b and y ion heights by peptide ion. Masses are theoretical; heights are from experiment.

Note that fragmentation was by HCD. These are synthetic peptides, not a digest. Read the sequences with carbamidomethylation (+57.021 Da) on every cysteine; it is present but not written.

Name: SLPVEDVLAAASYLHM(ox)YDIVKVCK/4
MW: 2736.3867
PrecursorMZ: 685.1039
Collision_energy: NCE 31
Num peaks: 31
136.075 32 Y immonium
147.113 18 y1
201.123 84 b2
298.176 11 b3
307.143 32 y2
373.733 16 y6^2+
406.212 27 y3
534.307 26 y4
557.946 12 y13^3+
581.625 18 y14^3+
586.296 9 y9^2+
605.304 29 y15^3+
628.983 31 y16^3+
633.375 17 y5
654.826 51 y10^2+
666.678 13 y17^3+
711.368 19 y11^2+
746.459 11 y6
781.057 13 y20^3+
783.912 7 b15^2+
792.899 18 y12^2+
836.415 77 y13^2+
846.431 85 y22^3+
871.934 88 y14^2+
907.452 87 y15^2+
942.971 100 y16^2+
999.513 41 y17^2+
1049.047 9 y18^2+
1106.561 20 y19^2+
1171.082 29 y20^2+
1171.585 47 y9

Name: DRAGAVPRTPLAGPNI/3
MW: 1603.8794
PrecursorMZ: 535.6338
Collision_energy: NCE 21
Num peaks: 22
132.102 16 y1
246.145 1 y2
285.653 2 b6^2+
334.180 1 b7^2+
343.198 16 y3
400.219 13 y4
412.230 2 b8^2+
462.754 3 b9^2+
471.256 6 y5
511.281 1 b10^2+
518.301 2 y10^2+
567.823 35 b11^2+
570.299 3 b6
603.341 75 b12^2+
603.354 75 y12^2+
631.852 100 b13^2+
631.864 100 y13^2+
680.378 1 b14^2+
681.393 1 y7
737.400 76 b15^2+
782.441 1 y8
1035.595 1 y10

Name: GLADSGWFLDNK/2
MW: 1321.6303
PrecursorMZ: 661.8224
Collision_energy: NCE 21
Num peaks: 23
147.113 13 y1
171.113 96 b2
242.150 51 b3
261.156 43 y2
357.177 35 b4
376.183 62 y3
444.209 33 b5
483.738 4 y8^2+
489.267 42 y4
501.230 16 b6
541.251 3 y9^2+
576.770 70 y10^2+
636.335 70 y5
687.310 30 b7
822.414 30 y6
834.378 18 b8
879.436 65 y7
947.462 25 b9
966.468 71 y8
1062.489 23 b10
1081.495 88 y9
1152.532 100 y10
1176.532 5 b11

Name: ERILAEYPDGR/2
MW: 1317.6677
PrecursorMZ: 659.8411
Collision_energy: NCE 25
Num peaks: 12
232.140 100 y2
286.151 2 b2
444.220 3 y4
595.320 30 y10^2+
607.283 19 y5
712.399 13 b6
736.326 2 y6
807.363 3 y7
875.462 3 b7
920.447 4 y8
1033.531 7 y9
1087.542 93 b9

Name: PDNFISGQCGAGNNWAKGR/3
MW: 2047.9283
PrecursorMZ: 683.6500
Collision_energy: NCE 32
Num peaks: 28
175.119 43 y1
213.087 58 b2
232.140 62 y2
327.130 93 b3
360.235 34 y3
431.272 58 y4
451.733 12 y8^2+
474.198 57 b4
487.252 13 y9^2+
587.282 49 b5
595.778 34 y11^2+
617.352 28 y5
659.807 15 y12^2+
674.314 27 b6
688.318 50 y13^2+
731.395 26 y6
731.834 100 y14^2+
788.376 52 y15^2+
845.438 20 y7
859.394 16 b8
861.910 20 y16^2+
902.459 88 y8
973.496 38 y9
976.445 31 y18^2+
1030.518 87 y10
1190.548 48 y11
1375.628 15 y13
1462.660 17 y14

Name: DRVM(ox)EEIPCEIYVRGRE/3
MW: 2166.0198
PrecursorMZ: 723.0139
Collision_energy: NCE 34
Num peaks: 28
148.060 23 y1
259.146 3 y4^2+
272.135 27 b2
304.162 4 y2
308.680 3 y5^2+
324.145 4 b5^2+
361.183 23 y3
371.204 7 b3
388.666 9 b6^2+
390.212 13 y6^2+
445.208 3 b7^2+
446.754 98 y7^2+
511.275 9 y8^2+
518.239 9 b4
591.290 5 y9^2+
616.353 3 y5
639.817 96 y10^2+
647.282 16 b5
696.359 100 y11^2+
760.880 36 y12^2+
776.324 45 b6
779.416 9 y6
825.401 63 y13^2+
889.408 35 b7
898.919 10 y14^2+
948.453 6 y15^2+
1275.534 5 b10
1278.626 5 y10

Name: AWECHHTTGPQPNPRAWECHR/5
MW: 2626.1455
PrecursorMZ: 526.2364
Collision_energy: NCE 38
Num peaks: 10
175.119 49 y1
258.124 22 b2
312.178 8 y2
472.209 16 y3
540.719 9 b9^2+
556.264 56 y8^2+
613.286 20 y9^2+
661.812 100 y10^2+
774.368 11 y12^2+
802.879 12 y13^2+

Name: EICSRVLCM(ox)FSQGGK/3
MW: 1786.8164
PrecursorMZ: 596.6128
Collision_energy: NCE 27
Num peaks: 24
131.081 2 y3^2+
147.113 17 y1
204.134 5 y2
243.134 8 b2
261.156 10 y3
312.161 3 y6^2+
385.679 4 y7^2+
389.214 4 y4
403.165 2 b3
465.694 9 y8^2+
476.246 18 y5
522.236 5 y9^2+
571.770 2 y10^2+
583.262 2 b9^2+
623.315 20 y6
649.821 13 y11^2+
693.337 50 y12^2+
745.366 4 b6
764.341 3 b12^2+
770.350 14 y7
773.352 100 y13^2+
829.894 4 y14^2+
930.381 19 y8
1043.465 3 y9

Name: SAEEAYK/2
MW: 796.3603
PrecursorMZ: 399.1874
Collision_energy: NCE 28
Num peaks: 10
147.113 17 y1
159.076 51 b2
288.119 3 b3
310.176 26 y2
355.671 3 y6^2+
381.213 23 y3
417.162 1 b4
510.256 27 y4
639.298 100 y5
710.336 29 y6